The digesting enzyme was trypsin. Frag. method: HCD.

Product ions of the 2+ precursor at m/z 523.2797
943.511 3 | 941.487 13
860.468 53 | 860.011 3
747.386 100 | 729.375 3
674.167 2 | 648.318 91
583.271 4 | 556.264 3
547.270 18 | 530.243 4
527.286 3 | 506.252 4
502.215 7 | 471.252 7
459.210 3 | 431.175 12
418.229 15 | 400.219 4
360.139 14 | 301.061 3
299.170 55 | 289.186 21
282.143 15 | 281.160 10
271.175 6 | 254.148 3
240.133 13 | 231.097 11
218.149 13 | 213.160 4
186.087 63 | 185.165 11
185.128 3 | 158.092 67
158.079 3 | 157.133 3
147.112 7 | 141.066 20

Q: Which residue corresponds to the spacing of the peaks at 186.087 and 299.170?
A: Difference 113.083, in line with leucine or isoleucine (L/I) (residue mass 113.084).

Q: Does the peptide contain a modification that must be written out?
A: No, there is none to report.

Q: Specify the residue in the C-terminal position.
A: The residue is lysine (K).

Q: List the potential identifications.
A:
1) NALVTEEAAK - very high

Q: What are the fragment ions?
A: y1+ = 147.112, internal AL-CO = 157.133, a2+ = 158.092, internal AL = 185.128, internal LV-CO = 185.165, b2+ = 186.087, internal LV = 213.160, y2+ = 218.149, internal TE = 231.097, a3+ = 271.175, b3-H2O+ = 281.160, b3-NH3+ = 282.143, y3+ = 289.186, b3+ = 299.170, internal TEE = 360.139, y4-H2O+ = 400.219, y4+ = 418.229, internal TEEA = 431.175, internal VTEE = 459.210, y5-NH3+ = 530.243, y5+ = 547.270, y6+ = 648.318, y7-H2O+ = 729.375, y7+ = 747.386, y8+ = 860.468

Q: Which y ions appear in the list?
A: y1, y2, y3, y4, y5, y6, y7 and y8.